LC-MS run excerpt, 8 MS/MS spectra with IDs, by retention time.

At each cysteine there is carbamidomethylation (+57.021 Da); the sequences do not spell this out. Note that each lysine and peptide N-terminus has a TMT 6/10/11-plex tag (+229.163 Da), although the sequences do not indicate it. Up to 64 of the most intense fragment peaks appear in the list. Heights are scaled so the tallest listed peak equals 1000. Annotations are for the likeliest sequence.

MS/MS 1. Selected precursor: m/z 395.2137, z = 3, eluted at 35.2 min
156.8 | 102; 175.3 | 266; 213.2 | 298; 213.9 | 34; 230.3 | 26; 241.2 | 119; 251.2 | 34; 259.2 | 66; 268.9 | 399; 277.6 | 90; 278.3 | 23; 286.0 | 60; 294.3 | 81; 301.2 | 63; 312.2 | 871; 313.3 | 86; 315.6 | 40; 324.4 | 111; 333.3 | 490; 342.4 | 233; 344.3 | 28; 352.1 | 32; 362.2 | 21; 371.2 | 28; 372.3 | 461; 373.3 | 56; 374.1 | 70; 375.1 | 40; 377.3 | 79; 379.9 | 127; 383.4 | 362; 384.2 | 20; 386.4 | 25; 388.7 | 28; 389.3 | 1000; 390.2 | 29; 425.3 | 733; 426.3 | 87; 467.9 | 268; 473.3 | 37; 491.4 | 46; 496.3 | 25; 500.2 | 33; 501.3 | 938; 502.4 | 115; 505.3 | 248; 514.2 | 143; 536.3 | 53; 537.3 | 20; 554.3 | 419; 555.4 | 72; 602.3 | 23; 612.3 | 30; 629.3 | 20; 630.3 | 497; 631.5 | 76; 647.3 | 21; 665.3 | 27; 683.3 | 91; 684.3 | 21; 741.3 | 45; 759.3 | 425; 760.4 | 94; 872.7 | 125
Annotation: {"y1 +R": 175.3, "y2 +H": 312.2, "y2^2": 156.8, "y3 +I": 425.3, "y3^2": 213.2, "y4 +E": 554.3, "y4^2": 277.6, "y5 +E": 683.3, "y5^2": 342.4, "b1 +A": 301.2, "b2 +A": 372.3, "b3 +E": 501.3, "b4 +E": 630.3, "b5 +E": 759.3, "b7^2 +IH": 505.3, "y4-H2O": 536.3, "y5-H2O^2": 333.3, "b5-H2O": 741.3, "a2": 344.3, "a3": 473.3, "p-H2O^3": 389.3, "b2 iso1": 373.3, "y3 iso1": 426.3, "b3 iso1": 502.4, "y4 iso1": 555.4, "b4 iso1": 631.5, "y5 iso1": 684.3, "b5 iso1": 760.4}
Peptide call: AAEEEIHR - 99%
Organism: Paratrimastix pyriformis
Observed mass: 1182.619 Da
Order not shown by the fragments: none

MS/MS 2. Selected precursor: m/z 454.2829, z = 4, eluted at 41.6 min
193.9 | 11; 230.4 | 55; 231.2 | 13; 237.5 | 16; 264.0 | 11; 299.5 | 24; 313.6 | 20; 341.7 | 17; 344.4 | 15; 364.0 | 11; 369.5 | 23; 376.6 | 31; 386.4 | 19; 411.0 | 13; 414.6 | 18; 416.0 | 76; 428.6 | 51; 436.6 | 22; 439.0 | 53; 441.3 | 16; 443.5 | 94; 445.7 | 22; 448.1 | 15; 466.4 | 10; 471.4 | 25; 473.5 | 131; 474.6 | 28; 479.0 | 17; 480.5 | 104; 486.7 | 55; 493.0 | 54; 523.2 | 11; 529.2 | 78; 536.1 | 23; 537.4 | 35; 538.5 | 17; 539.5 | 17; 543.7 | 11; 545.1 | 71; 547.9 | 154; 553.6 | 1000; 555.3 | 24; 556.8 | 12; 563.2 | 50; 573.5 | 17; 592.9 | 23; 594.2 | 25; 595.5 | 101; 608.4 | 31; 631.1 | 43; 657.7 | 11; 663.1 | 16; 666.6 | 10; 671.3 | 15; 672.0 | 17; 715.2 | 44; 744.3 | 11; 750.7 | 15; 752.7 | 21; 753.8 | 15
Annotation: {"y2 +PK": 473.5, "y5^2 +EEK": 545.1, "y6^2 +T": 595.5, "y7^2 +A": 631.1, "y9^2 +PA": 715.2, "b7^2": 493.0, "b4-NH3": 608.4, "y4^2 or b9^3": 480.5, "y2 iso1": 474.6}
Peptide call: RPAATEEKPK - 99%
Organism: Paratrimastix pyriformis
Observed mass: 1813.102 Da
Order not shown by the fragments: P2-A3, P9-K10

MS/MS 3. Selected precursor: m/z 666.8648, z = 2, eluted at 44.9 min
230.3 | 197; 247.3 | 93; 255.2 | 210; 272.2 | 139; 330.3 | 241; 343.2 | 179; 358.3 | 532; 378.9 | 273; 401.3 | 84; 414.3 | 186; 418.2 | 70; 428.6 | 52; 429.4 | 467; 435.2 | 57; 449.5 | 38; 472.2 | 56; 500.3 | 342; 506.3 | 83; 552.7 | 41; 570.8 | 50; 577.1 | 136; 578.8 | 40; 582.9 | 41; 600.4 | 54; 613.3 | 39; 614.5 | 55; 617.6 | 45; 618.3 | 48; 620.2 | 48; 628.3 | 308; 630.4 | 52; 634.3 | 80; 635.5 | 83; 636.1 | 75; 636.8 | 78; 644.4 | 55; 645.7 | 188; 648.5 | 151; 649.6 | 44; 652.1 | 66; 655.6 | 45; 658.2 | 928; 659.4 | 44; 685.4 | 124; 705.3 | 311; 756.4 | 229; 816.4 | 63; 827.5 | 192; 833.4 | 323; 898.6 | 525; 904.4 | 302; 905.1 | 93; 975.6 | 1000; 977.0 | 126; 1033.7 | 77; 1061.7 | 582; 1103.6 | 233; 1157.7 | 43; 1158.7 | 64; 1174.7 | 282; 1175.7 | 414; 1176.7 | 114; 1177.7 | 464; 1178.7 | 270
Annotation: {"y2 +PR": 272.2, "y3 +Y": 435.2, "y4 +A": 506.3, "y5 +A": 577.1, "y6 +A": 648.5, "y7 +G": 705.3, "y8 +Q": 833.4, "y9 +A": 904.4, "y10 +A": 975.6, "b1 +Q": 358.3, "b2 +A": 429.4, "b3 +A": 500.3, "b4 +Q": 628.3, "b5 +G": 685.4, "b6 +A": 756.4, "b7 +A": 827.5, "b8 +A": 898.6, "b9 +Y": 1061.7, "b10 +P": 1158.7, "y2-NH3": 255.2, "y3-NH3": 418.2, "y6-H2O": 630.4, "y8-NH3": 816.4, "a1": 330.3, "a2": 401.3, "a3": 472.2, "a4": 600.4, "p-H2O^2": 658.2, "y6 iso1": 649.6}
Peptide call: QAAQGAAAYPR - 99%
Organism: Paratrimastix pyriformis
Observed mass: 1331.715 Da
Order not shown by the fragments: none

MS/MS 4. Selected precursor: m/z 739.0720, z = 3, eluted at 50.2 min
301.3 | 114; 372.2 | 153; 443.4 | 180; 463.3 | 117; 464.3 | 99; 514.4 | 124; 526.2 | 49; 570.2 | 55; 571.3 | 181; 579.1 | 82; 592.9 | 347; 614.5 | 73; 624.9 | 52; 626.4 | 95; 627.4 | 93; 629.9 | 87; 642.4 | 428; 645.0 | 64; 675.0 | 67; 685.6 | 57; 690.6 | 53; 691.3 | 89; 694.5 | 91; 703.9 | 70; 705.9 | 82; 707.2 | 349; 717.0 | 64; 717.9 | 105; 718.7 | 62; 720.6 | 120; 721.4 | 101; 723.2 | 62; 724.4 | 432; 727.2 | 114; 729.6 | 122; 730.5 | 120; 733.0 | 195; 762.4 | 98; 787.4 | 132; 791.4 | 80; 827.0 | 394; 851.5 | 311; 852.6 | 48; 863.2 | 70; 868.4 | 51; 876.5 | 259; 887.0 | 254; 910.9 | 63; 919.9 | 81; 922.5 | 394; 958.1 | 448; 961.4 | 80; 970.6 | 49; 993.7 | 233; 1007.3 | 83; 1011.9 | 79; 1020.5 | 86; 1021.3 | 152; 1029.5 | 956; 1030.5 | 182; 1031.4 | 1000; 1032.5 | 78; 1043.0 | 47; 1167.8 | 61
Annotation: {"y7": 691.3, "y8 +A": 762.4, "y11 +PAT": 1031.4, "y13^2 +TR": 645.0, "y16^2 +PST": 787.4, "y18^2 +GA": 851.5, "y19^2 +A": 887.0, "y20^2 +A": 922.5, "y21^2 +A": 958.1, "b1 +A": 301.3, "b2 +A": 372.2, "b3 +A": 443.4, "b4 +A": 514.4, "b5 +G": 571.3, "b6 +A": 642.4, "b11^2": 592.9, "b14^2 +PAT": 727.2, "b16^2 +AG": 791.4, "b17^2 +A": 827.0, "b18^2 +V": 876.5, "b19^2 +S": 919.9, "b20^2 +T": 970.6, "b21^2 +T": 1021.3, "y11 iso1": 1032.5}
Peptide call: AAAAGAPSTTRPATAGAVSTTR - 99%
Organism: Paratrimastix pyriformis
Observed mass: 2214.194 Da
Order not shown by the fragments: P7-T9, T10-R11, P12-T14

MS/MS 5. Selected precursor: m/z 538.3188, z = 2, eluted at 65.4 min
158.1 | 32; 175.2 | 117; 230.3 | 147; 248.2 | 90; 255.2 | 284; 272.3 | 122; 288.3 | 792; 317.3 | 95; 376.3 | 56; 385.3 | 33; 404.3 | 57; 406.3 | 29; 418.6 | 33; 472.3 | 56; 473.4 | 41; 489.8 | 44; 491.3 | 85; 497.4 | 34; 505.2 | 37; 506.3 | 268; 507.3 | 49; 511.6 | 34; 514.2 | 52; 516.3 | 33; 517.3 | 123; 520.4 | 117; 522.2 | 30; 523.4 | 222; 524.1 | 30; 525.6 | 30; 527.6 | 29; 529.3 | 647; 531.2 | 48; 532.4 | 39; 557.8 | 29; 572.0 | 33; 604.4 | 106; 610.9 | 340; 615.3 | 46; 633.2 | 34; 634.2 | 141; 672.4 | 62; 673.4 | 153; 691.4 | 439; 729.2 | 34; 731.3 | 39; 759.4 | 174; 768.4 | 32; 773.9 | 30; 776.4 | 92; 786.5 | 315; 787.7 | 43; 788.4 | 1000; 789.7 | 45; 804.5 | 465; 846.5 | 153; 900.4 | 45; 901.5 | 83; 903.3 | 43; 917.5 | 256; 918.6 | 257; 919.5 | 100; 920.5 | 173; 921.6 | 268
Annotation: {"y1 +R": 175.2, "y2 +P": 272.3, "y3 +I": 385.3, "y4 +S": 472.3, "y6 +SL": 672.4, "y7 +S": 759.4, "b1 +S": 317.3, "b2 +S": 404.3, "b3 +S": 491.3, "b4 +L": 604.4, "b5 +S": 691.4, "b6 +I": 804.5, "b7 +P": 901.5, "y1-NH3": 158.1, "y2-NH3": 255.2, "b5-H2O": 673.4, "b6-H2O": 786.5, "a2": 376.3, "p-H2O^2": 529.3, "b6-H2O iso1": 787.7}
Peptide call: SSSLSIPR - 99%
Organism: Paratrimastix pyriformis
Observed mass: 1074.623 Da
Order not shown by the fragments: none

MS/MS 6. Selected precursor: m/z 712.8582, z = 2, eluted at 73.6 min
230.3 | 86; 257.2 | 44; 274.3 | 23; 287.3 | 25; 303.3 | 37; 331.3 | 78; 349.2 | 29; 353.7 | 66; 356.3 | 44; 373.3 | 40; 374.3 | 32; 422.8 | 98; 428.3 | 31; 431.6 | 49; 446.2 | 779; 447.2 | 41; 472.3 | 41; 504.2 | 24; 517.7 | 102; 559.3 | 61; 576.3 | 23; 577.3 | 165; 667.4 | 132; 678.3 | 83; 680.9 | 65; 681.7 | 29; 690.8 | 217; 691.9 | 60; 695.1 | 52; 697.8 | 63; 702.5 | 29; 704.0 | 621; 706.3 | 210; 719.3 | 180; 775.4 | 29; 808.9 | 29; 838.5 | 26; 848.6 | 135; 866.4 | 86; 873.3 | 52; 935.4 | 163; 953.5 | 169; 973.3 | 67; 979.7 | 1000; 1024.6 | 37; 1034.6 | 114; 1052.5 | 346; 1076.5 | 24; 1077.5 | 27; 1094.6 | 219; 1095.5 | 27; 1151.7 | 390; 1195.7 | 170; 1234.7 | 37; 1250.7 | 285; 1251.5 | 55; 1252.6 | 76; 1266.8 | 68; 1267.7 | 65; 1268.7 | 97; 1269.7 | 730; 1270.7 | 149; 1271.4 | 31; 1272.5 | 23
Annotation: {"y2 +VR": 274.3, "y3 +V": 373.3, "y4 +V": 472.3, "y6 +CS": 719.3, "y7 +E": 848.6, "y8 +M": 979.7, "y9 +D": 1094.6, "b1 +T": 331.3, "b2 +D": 446.2, "b3 +M": 577.3, "b4 +E": 706.3, "b5 +C": 866.4, "b6 +S": 953.5, "b7 +V": 1052.5, "b8 +V": 1151.7, "b9 +V": 1250.7, "y2-NH3": 257.2, "y3-NH3": 356.3, "y6-NH3": 702.5, "y9-H2O": 1076.5, "y9-NH3": 1077.5, "b2-H2O": 428.3, "b6-H2O": 935.4, "b7-H2O": 1034.6, "a1": 303.3, "a4": 678.3, "a5": 838.5, "a7": 1024.6, "p-H2O^2": 704.0, "b2 iso1": 447.2, "y9 iso1": 1095.5, "b9 iso1": 1251.5}
Peptide call: TDMECSVVVR - 99%
Organism: Paratrimastix pyriformis
Observed mass: 1423.702 Da
Order not shown by the fragments: none

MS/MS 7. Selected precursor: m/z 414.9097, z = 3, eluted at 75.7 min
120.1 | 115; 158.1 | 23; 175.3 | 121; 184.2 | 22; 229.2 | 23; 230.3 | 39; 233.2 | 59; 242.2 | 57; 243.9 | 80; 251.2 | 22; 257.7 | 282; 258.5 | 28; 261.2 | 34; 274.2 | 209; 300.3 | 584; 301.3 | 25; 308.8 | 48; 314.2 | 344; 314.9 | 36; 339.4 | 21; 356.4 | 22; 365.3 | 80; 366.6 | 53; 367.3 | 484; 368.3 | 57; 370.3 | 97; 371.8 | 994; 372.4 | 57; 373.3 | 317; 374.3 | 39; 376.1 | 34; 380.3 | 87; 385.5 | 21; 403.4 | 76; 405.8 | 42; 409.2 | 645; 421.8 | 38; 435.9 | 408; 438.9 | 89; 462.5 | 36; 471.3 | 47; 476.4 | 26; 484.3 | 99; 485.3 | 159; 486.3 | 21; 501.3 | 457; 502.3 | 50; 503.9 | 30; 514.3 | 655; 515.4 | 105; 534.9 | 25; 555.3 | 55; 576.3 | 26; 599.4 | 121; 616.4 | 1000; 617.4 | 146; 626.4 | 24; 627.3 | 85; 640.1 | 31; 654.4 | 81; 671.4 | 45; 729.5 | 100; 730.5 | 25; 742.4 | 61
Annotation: {"y1 +R": 175.3, "y2 +V": 274.2, "y3 +V": 373.3, "y4 +Q": 501.3, "y4^2": 251.2, "y5 +D": 616.4, "y5^2": 308.8, "y6 +L": 729.5, "y6^2": 365.3, "y7^2 +F": 438.9, "b1 +H": 367.3, "b2 +F": 514.3, "b2^2": 257.7, "b3 +L": 627.3, "b3^2": 314.2, "b4 +D": 742.4, "b4^2": 371.8, "b5^2 +Q": 435.9, "b6^2 +V": 485.3, "b7^2 +V": 534.9, "y1-NH3": 158.1, "y4-NH3": 484.3, "a1": 339.4, "y5-NH3 or a3": 599.4, "p-H2O^3": 409.2, "immonium F": 120.1, "b1 iso1": 368.3, "y3 iso1": 374.3, "y4 iso1": 502.3, "b2 iso1": 515.4, "y5 iso1": 617.4, "y6 iso1": 730.5}
Peptide call: HFLDQVVR - 99%
Organism: Paratrimastix pyriformis
Observed mass: 1241.707 Da
Order not shown by the fragments: none

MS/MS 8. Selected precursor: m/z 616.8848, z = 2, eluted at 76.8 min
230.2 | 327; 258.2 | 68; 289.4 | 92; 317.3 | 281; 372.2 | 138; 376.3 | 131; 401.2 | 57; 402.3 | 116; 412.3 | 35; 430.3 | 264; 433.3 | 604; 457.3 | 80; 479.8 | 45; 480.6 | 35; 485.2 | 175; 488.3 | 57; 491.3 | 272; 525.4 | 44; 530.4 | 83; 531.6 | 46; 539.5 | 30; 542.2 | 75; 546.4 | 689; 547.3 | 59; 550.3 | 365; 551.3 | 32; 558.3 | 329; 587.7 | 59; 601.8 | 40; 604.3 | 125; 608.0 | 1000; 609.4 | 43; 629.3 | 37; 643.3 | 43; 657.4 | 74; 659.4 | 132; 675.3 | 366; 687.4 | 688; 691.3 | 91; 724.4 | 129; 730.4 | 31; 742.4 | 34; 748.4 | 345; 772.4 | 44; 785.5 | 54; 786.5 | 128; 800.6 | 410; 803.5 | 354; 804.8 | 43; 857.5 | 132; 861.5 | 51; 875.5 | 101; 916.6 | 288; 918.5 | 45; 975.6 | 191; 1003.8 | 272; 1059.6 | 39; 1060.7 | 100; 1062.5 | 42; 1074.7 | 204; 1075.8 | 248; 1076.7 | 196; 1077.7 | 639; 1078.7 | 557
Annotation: {"y1 +K": 376.3, "y2 +G": 433.3, "y3 +I": 546.4, "y4 +E": 675.3, "y5 +Q": 803.5, "y6 +L": 916.6, "b1 +S": 317.3, "b2 +L": 430.3, "b3 +Q": 558.3, "b4 +E": 687.4, "b5 +I": 800.6, "b6 +G": 857.5, "y4-H2O": 657.4, "y5-H2O": 785.5, "y5-NH3": 786.5, "b2-H2O": 412.3, "a2": 402.3, "a3": 530.4, "a4": 659.4, "p-H2O^2": 608.0, "y3 iso1": 547.3}
Peptide call: SLQEIGK - 99%
Organism: Paratrimastix pyriformis
Observed mass: 1231.755 Da
Order not shown by the fragments: none

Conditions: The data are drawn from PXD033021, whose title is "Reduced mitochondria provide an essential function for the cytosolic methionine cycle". Taxon: Paratrimastix pyriformis. Recorded for this sample: material: cells; tmt channels: differential centrifugation subcellular fractions (LOPIT). Digestion: trypsin. These are CID spectra acquired on Orbitrap Fusion. Low-resolution MS/MS; allow 0.5 m/z on fragment masses.